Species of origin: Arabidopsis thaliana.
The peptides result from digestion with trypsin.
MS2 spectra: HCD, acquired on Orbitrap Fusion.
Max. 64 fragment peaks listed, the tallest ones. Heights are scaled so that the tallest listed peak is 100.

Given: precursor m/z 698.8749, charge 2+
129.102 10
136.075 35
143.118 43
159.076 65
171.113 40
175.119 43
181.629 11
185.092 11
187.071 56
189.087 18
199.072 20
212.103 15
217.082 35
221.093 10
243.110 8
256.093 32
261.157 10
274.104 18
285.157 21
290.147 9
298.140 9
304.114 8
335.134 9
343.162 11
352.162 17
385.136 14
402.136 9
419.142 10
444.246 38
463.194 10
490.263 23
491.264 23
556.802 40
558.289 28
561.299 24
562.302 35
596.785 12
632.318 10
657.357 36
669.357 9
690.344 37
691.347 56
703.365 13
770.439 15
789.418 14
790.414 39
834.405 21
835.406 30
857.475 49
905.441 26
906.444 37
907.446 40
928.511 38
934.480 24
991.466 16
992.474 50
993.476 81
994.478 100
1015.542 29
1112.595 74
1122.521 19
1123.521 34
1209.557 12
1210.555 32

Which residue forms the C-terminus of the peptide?
Lysine (K)

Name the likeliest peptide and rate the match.
AVNPSASIVNPAEK (confidence 0.99)

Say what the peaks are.
y1-H2O at 129.102; a2 at 143.118; b2 at 171.113; b3 at 285.157; internal PAE at 298.140; internal PSAS at 343.162; y4 at 444.246; y11++ at 556.802; y5 at 558.289; y6 at 657.357; y7 at 770.439; y8 at 857.475; y9 at 928.511; y10 at 1015.542; y11 at 1112.595

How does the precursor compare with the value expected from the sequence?
-0.4 ppm, based on a calculated m/z of 698.8752.

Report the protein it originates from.
GLABRA2 expression modulator (GEM, Q8S8F8), residues 247 to 260 (other genes whose proteins hold it: 1).

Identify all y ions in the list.
y4, y5, y6, y7, y8, y9, y10 and y11.

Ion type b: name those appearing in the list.
b2 and b3.